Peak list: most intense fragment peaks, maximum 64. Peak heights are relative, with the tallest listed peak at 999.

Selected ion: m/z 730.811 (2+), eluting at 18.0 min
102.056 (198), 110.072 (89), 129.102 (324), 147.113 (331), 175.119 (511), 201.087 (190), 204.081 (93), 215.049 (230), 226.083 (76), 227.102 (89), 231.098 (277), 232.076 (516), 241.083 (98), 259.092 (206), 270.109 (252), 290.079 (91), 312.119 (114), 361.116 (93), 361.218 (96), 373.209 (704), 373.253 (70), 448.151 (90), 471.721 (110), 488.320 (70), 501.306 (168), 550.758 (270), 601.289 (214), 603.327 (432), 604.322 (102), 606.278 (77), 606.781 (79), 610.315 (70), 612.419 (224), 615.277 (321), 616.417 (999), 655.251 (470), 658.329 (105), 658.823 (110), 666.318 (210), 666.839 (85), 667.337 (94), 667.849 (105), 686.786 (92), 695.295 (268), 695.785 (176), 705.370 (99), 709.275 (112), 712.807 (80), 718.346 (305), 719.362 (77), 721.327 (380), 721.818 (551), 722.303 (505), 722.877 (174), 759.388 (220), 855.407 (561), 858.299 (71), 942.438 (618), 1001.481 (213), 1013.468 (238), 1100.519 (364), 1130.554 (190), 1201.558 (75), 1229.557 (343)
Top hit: AC(cam)ESASHDNQSVR
Reliability: near certain
Mods: carbamidomethylation on C2
Chemical formula: C55H89N21O24S
Calculated monoisotopic mass: 1459.6110 Da
Matched intensity: 47%
Bond coverage: 10 of 12
Source protein: tRNA methyltransferase 10 homolog A (TRMT10A, Q8TBZ6)
Protein's organism: Homo sapiens
Observed mass: 1459.607 Da
Peak labels:
102.06,immonium E
110.07,immonium H
175.12,y1
204.08,a2
232.08,b2
290.08,internal-C(cam)E
361.12,b3
361.22,y3
448.15,b4
471.72,y8(2+)
550.76,y10(2+)
603.33,y5
606.28,y11-18(2+)
606.78,y11-18(2+) iso1
615.28,y11(2+)
686.79,y12-17(2+)
695.30,y12(2+)
718.35,y6
721.82,p-18(2+)
722.30,p-17(2+)
855.41,y7
858.30,b8
942.44,y8
1013.47,y9
1100.52,y10
1229.56,y11

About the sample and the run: The origin of the sample is Homo sapiens. Sample conditions: material: cell line; strain: A2780CP70. Digestion of the proteins employed trypsin. Ion dissociation was performed by HCD.